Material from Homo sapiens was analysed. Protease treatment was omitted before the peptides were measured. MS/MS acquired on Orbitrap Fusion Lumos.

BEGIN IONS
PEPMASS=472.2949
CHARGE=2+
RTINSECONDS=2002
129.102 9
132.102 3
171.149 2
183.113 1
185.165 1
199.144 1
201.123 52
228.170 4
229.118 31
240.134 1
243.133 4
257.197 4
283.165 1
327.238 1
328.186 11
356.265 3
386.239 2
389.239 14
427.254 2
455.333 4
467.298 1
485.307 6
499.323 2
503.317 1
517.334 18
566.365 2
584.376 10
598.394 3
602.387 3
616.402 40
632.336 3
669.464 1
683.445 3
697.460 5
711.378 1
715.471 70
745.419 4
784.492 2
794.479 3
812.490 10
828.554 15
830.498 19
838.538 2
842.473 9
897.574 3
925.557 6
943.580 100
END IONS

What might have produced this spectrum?
DLVVKKEL 0.99

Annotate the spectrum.
132.10 is y1, 171.15 is VV-CO internal, 199.14 is VV internal, 201.12 is a2, 228.17 is VK internal, 229.12 is b2, 243.13 is y2-H2O, 257.20 is KK internal, 327.24 is VVK internal, 328.19 is b3, 356.27 is VKK internal, 386.24 is KKE internal, 389.24 is y3, 427.25 is b4, 455.33 is VVKK internal, 485.31 is VKKE internal, 499.32 is y4-H2O, 517.33 is y4, 598.39 is y5-H2O, 616.40 is y5, 683.45 is b6, 697.46 is y6-H2O, 715.47 is y6, 784.49 is a7, 794.48 is b7-H2O, 812.49 is b7, 828.55 is y7, 943.58 is parent